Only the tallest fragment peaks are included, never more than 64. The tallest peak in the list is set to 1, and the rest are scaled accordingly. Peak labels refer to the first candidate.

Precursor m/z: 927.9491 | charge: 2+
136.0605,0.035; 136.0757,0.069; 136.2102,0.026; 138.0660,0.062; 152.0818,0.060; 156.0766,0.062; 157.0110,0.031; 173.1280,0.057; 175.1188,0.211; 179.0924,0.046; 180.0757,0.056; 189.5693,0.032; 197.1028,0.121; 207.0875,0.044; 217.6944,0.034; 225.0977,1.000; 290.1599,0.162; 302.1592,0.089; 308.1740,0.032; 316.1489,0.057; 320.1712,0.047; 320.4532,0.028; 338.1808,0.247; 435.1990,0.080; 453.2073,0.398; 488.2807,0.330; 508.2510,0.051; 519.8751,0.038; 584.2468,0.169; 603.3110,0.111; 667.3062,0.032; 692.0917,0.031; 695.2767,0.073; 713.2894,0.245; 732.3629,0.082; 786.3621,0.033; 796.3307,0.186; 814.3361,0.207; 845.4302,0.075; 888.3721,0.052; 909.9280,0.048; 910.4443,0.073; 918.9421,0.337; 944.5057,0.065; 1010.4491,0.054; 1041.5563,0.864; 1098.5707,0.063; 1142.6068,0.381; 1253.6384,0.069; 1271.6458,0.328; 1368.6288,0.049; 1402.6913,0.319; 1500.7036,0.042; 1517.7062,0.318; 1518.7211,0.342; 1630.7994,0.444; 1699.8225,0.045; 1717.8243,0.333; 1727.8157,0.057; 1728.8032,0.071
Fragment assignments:
175.1188  y1
197.1028  a2
207.0875  b2-H2O
225.0977  b2
316.1489  int SID
320.1712  b3-H2O
338.1808  b3
435.1990  b4-H2O
453.2073  b4
488.2807  y4
584.2468  b5
603.3110  y5
695.2767  b6-H2O
713.2894  b6
796.3307  b7-H2O
814.3361  b7
845.4302  y7
918.9421  precursor-H2O(2+)
944.5057  y8
1010.4491  b9
1041.5563  y9
1142.6068  y10
1253.6384  y11-H2O
1271.6458  y11
1402.6913  y12
1500.7036  y13-NH3
1517.7062  y13
1518.7211  y13 13C
1630.7994  y14
1699.8225  y15-H2O
1717.8243  y15
Proposed peptide: HSIDMETPVLEDALER (secure, 99%)
Chemical formula: C78H127N21O29S; Calculated mass: 1853.8829 Da; Precursor error: +0.4 ppm; Explained intensity: 83%; Precursor neutral mass: 1853.884 Da

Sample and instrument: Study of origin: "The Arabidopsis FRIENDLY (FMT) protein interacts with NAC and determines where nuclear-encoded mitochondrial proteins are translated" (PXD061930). Taxonomy: Arabidopsis thaliana. The study asks which proteins are near the Arabidopsis FRIENDLY (FMT) protein during translation, using TurboID proximity labelling. Seedlings expressing Turbo-FMT or the Turbo-YFP control were labelled with biotin, with or without prior cycloheximide to block translation. Biotinylated proteins were purified and identified by LC-MS/MS. Conditions of this sample: material: seedlings; time: 8 days growth, 6 h biotin labelling; medium: liquid medium; extract: streptavidin-purified biotinylated proteins, on-bead trypsin digest. Digestion was done with trypsin. The instrument used was Q Exactive Plus.